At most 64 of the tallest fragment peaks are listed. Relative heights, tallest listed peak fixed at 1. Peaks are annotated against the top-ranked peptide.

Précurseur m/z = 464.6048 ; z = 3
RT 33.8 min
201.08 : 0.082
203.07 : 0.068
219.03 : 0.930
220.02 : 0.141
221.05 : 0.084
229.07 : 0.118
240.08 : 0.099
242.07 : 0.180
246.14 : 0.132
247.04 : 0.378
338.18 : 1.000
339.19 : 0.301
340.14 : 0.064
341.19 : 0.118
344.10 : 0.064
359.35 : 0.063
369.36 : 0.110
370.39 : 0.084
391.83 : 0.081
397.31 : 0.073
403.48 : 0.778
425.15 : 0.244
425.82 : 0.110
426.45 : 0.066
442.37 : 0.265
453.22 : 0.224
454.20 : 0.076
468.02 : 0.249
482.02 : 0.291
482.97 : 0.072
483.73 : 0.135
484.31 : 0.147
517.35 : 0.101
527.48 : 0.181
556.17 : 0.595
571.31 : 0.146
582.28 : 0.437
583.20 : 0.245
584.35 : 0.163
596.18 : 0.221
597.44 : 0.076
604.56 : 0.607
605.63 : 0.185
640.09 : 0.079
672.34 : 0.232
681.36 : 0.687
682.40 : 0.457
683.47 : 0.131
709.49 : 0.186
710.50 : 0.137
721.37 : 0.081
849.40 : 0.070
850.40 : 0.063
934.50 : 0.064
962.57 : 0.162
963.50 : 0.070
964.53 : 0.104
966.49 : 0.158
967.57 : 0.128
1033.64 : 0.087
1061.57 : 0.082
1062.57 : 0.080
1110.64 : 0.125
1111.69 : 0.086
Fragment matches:
246.14	y2 +VK
359.35	y3 +L
966.49	y8
483.73	y8++
527.48	y9++ +S
1110.64	y10 +G
556.17	y10++
604.56	y11++ +P
403.48	y11+++
640.09	y12++ +A
453.22	b9++
1033.64	b10 +Q
517.35	b10++
229.07	y2-NH3
341.19	y3-H2O
1111.69	y10 isotope
Peptide matches:
  IAPGSPERPQLVK (99%)
Modified residues: none
Molecular formula: C62H106N18O18
Calculated mass: 1390.7932 Da
Precursor mass error: -0.5 ppm
Intensity explained: 27%
Bonds covered: 8 of 12
Observed mass: 1390.793 Da
Order not shown by the fragments: P6-P9, V12-K13

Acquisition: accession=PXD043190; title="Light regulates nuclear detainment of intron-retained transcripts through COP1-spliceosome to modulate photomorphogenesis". Material from Arabidopsis thaliana was analysed. Recorded for this sample: genotype: DCS6 overexpression (YFP tag); treatment: immunoprecipitation bait DCS6 (YFP tag). Peptides were produced with trypsin as the protease. Acquired on Orbitrap Fusion with HCD. Expect fragment mass errors of up to 0.5 m/z.